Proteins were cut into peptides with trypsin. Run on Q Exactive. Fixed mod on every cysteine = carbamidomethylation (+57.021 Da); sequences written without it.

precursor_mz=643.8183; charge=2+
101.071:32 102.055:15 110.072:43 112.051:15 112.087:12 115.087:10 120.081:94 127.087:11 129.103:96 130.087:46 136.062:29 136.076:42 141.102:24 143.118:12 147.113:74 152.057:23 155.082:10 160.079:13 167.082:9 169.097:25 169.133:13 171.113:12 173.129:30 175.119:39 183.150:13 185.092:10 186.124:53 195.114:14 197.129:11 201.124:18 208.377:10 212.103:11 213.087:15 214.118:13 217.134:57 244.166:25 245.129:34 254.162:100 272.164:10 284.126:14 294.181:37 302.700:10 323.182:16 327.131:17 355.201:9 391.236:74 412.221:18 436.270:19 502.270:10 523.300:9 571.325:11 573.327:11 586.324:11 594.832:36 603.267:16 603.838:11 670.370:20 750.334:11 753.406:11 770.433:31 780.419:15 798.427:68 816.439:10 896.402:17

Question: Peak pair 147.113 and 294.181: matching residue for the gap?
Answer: The gap is 147.068, which matches phenylalanine (F), residue mass 147.068.

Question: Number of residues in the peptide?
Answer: It contains 10 residues.

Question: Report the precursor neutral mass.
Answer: Taking the proton mass 1.00728 off the m/z and then multiplying by 2 gives 1285.622 Da.

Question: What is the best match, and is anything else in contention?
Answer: RPS[+79.9663]ISFQPFK
Est. probability: 99%
Also possible: -

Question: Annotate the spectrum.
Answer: {"b2": 254.16, "y1-H2O": 129.10, "Imm-F": 120.08, "y1": 147.11, "y3": 391.24, "b7-H3PO4": 798.43, "internal PF-CO": 217.13, "y1-NH3": 130.09, "y2": 294.18, "prec-H3PO4 2+": 594.83, "internal PF": 245.13, "Imm-Q": 101.07, "internal IS-CO": 173.13, "b6-H3PO4": 670.37, "b4-H3PO4": 436.27, "internal IS": 201.12, "b7": 896.40, "b5-H2O": 603.27, "b3-H3PO4": 323.18, "Imm-R-NH3": 112.09, "b6-H2O": 750.33, "y6": 753.41, "y4-NH3": 502.27, "b5-H3PO4": 523.30}